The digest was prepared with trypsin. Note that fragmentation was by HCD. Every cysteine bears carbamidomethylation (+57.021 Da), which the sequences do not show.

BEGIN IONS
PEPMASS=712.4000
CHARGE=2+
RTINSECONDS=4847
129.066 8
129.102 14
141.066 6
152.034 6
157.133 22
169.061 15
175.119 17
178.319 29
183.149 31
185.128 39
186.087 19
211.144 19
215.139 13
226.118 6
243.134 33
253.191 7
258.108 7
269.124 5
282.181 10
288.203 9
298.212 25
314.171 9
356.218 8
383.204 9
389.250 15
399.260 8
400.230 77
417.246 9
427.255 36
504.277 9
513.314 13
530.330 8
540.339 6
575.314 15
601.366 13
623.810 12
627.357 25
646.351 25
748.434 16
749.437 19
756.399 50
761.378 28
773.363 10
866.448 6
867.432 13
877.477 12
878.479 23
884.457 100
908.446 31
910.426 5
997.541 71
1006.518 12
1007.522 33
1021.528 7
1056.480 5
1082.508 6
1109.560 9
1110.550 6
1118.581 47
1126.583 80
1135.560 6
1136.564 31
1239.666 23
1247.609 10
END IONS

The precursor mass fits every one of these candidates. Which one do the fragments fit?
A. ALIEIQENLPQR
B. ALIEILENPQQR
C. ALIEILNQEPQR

Answer: A

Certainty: almost certain, 99%
Annotation:
y7: 884.46
y9: 1126.58
y3: 400.23
y8: 997.54
y6: 756.40
b2: 185.13
b4: 427.26
int IE: 243.13
int LP-28: 183.15
y5: 627.36
b3: 298.21
y10: 1239.67
a2: 157.13
int LP: 211.14
y1: 175.12
y7-17: 867.43
y4: 513.31
int IE-28: 215.14
y9-17: 1109.56
y3-17: 383.20
int LIE: 356.22
a4: 399.26
int QE: 258.11
y7-18: 866.45
int PQ: 226.12
b5: 540.34
Likely interfering peptide: GQPLAYNKDNQEDKEPLFDAADTLR [z=4] - b2 186.09, y2 288.20, y3 389.25, y4 504.28, y5 575.31, y6 646.35, y7 761.38, y8 908.45, y9 1021.53, y10 1118.58